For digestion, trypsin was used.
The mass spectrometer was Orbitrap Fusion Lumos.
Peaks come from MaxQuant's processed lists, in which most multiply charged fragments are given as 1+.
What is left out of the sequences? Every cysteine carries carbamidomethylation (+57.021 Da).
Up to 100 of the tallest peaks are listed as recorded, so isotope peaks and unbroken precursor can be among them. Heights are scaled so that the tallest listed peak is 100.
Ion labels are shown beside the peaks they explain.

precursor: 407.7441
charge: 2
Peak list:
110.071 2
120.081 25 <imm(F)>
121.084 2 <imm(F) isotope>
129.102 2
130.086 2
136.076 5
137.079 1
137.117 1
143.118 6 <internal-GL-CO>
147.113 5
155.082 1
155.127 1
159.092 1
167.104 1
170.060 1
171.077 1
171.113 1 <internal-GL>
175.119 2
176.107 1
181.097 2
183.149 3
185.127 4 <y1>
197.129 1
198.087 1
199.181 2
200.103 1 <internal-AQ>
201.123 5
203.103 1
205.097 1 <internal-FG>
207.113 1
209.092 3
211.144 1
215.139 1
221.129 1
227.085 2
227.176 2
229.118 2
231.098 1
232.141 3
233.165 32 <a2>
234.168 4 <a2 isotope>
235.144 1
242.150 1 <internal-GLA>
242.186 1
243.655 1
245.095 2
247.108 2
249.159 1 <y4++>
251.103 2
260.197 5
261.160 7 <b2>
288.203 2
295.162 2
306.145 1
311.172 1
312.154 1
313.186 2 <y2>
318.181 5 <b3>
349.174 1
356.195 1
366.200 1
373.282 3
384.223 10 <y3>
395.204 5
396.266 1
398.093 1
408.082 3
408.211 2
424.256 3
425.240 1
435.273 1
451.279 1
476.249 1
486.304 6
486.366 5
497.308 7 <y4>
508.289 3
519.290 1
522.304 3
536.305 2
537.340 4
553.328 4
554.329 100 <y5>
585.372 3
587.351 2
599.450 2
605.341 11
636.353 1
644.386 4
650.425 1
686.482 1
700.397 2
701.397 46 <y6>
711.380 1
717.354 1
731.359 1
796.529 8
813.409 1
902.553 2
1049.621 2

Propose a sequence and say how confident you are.
LFGLAQR(+10) [0.99]